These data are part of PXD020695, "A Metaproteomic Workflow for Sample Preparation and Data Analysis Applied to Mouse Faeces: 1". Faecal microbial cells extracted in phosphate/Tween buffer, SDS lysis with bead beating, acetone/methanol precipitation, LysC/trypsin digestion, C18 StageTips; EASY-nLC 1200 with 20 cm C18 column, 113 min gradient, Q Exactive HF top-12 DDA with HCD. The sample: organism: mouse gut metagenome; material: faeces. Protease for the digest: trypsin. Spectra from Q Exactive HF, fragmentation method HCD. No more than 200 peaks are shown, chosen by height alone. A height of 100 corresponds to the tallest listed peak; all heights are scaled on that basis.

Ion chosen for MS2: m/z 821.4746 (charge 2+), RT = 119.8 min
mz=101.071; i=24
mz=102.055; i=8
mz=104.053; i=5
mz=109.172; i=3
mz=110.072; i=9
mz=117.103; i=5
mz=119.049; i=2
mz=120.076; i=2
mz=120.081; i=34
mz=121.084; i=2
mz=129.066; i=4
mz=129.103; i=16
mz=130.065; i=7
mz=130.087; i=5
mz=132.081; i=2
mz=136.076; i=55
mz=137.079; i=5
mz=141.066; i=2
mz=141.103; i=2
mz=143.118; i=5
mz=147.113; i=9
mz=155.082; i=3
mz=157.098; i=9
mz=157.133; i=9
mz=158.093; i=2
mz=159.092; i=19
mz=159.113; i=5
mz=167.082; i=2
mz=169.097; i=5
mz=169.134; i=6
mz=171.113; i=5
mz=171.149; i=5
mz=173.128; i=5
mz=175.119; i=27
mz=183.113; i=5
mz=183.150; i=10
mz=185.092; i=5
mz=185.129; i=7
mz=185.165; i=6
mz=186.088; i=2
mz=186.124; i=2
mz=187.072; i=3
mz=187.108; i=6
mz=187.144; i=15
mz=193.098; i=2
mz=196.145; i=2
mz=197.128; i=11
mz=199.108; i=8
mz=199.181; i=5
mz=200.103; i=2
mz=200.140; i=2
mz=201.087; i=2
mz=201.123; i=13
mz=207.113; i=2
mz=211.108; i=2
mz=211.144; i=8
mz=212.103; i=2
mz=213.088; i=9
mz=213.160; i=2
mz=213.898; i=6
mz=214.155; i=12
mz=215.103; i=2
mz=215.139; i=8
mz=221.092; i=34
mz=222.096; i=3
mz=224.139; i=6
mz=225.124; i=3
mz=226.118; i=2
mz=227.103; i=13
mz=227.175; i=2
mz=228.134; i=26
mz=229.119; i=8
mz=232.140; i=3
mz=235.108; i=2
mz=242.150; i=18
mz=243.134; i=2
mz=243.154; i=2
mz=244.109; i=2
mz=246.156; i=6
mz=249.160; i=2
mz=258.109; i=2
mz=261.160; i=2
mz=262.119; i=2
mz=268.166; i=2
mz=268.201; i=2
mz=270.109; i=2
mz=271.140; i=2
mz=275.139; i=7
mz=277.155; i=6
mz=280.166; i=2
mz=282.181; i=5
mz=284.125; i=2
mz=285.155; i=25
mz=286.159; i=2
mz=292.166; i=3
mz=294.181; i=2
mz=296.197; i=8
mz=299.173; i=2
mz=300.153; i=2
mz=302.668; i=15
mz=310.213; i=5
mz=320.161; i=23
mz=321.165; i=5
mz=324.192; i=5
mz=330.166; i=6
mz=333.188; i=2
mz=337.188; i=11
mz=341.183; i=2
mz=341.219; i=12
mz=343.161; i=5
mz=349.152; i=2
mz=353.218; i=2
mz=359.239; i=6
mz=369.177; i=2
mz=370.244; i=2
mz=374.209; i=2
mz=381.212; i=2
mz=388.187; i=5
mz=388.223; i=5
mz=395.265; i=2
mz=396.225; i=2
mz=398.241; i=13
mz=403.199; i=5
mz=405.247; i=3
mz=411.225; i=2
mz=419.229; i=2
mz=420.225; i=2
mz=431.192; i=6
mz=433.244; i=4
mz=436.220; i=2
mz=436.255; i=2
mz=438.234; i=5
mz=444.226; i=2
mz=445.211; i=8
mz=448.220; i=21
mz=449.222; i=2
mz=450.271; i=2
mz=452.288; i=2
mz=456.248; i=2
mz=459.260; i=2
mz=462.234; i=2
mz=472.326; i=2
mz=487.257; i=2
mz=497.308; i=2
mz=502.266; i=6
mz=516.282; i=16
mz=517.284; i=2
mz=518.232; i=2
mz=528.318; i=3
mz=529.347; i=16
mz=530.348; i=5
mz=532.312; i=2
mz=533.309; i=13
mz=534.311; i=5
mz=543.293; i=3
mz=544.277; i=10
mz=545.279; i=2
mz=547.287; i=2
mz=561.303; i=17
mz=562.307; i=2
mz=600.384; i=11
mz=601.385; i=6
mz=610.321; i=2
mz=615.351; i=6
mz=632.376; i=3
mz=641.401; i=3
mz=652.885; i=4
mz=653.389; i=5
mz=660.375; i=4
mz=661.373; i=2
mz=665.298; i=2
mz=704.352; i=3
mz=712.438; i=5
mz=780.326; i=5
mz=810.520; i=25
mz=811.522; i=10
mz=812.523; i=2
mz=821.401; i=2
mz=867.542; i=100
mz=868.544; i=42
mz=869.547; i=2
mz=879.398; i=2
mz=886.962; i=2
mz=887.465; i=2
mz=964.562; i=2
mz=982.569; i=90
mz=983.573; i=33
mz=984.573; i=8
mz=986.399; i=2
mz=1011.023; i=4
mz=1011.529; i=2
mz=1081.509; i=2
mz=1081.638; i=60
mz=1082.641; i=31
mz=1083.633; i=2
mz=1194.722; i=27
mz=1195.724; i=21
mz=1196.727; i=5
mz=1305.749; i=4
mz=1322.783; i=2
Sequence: YGVQLVDGPLAGLLAR, probability 99%
Error: +5.9 ppm; Intensity explained: 66%; Observed mass: 1640.935 Da
Explained peaks:
175.119 → y1 +R
246.156 → y2 +A
359.239 → y3 +L
472.326 → y4 +L
529.347 → y5 +G
600.384 → y6 +A
810.520 → y8 +PL
867.542 → y9 +G
982.569 → y10 +D
1081.638 → y11 +V
1194.722 → y12 +L
1322.783 → y13 +Q
221.092 → b2 +YG
320.161 → b3 +V
448.220 → b4 +Q
561.303 → b5 +L
660.375 → b6 +V
158.093 → y1-NH3
964.562 → y10-H2O
532.312 → y11-H2O++
1305.749 → y13-NH3
652.885 → y13-H2O++
431.192 → b4-NH3
543.293 → b5-H2O
544.277 → b5-NH3
193.098 → a2
292.166 → a3
420.225 → a4
533.309 → a5
632.376 → a6
129.066 → AG internal
129.103 → GV-CO internal
143.118 → GL-CO internal
155.082 → GP internal
157.098 → GV internal
157.133 → LA-CO internal
171.113 → GL internal
183.150 → PL-CO internal
185.129 → LA internal
185.165 → LV-CO internal
187.108 → VD-CO internal
199.181 → LL-CO internal
200.140 → VQ-CO internal
211.144 → PL internal
213.160 → LV internal
214.155 → QL-CO internal
215.103 → VD internal
227.175 → LL internal
228.134 → VQ internal
242.150 → QL internal
268.166 → GPL internal
270.109 → DGP internal
282.181 → PLA internal
285.155 → GVQ internal
341.219 → VQL internal
369.177 → VDGP internal
398.241 → GVQL internal
452.288 → PLAGL internal
456.248 → QLVD internal
101.071 → immonium Q
136.076 → immonium Y
137.079 → immonium Y isotope
222.096 → b2 isotope
243.154 → QL internal isotope
286.159 → GVQ internal isotope
321.165 → b3 isotope
449.222 → b4 isotope
530.348 → y5 isotope
534.311 → a5 isotope
545.279 → b5-NH3 isotope
562.307 → b5 isotope
601.385 → y6 isotope
653.389 → y13-H2O++ isotope
661.373 → b6 isotope
811.522 → y8 isotope
812.523 → y8 2nd isotope
868.544 → y9 isotope
869.547 → y9 2nd isotope
983.573 → y10 isotope
984.573 → y10 2nd isotope
1082.641 → y11 isotope
1195.724 → y12 isotope
1196.727 → y12 2nd isotope